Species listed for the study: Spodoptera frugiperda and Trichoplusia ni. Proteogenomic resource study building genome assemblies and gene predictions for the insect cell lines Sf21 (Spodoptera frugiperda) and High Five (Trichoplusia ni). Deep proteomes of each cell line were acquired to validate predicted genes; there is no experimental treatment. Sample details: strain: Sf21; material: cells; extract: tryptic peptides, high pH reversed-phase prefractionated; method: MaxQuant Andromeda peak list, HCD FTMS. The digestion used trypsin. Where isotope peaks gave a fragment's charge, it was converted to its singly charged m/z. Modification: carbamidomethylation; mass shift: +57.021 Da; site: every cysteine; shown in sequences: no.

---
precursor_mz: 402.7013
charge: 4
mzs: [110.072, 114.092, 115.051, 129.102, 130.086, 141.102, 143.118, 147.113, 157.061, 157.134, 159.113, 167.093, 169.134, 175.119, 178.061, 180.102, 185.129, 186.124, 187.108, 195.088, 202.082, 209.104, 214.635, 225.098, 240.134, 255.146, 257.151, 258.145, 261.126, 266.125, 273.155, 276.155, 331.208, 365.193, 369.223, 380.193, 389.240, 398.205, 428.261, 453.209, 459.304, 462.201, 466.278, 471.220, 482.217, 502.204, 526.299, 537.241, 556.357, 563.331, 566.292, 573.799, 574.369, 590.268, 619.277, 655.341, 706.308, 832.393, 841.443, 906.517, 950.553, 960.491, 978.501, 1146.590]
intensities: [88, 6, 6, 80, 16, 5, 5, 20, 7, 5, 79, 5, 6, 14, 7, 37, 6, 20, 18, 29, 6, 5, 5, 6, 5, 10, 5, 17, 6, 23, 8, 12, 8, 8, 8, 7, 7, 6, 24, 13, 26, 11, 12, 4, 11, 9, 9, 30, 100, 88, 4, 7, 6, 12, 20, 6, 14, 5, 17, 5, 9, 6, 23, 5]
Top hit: LM(+15.99)SNPAHSVEHIEK, almost certain
PTMs: oxidation on M2 | Molecular formula: C68H110N20O23S | Share of listed intensity explained: 33% | Bond coverage: 9 of 13 | Measured neutral mass: 1606.776 Da
Peaks accounted for: [(147.113, "y1 +K"), (276.155, "y2 +E"), (389.240, "y3 +I"), (526.299, "y4 +H"), (655.341, "y5 +E"), (841.443, "y7 +SV"), (978.501, "y8 +H"), (1146.590, "y10 +PA"), (573.799, "y10^2"), (261.126, "b2 +LM(+15.99)"), (462.201, "b4 +SN"), (129.102, "y1-H2O"), (130.086, "y1-NH3"), (258.145, "y2-H2O"), (960.491, "y8-H2O"), (398.205, "b4-CH4SO"), (566.292, "b6-CH4SO"), (380.193, "internal EHI"), (453.209, "internal HSVE"), (110.072, "immonium H")]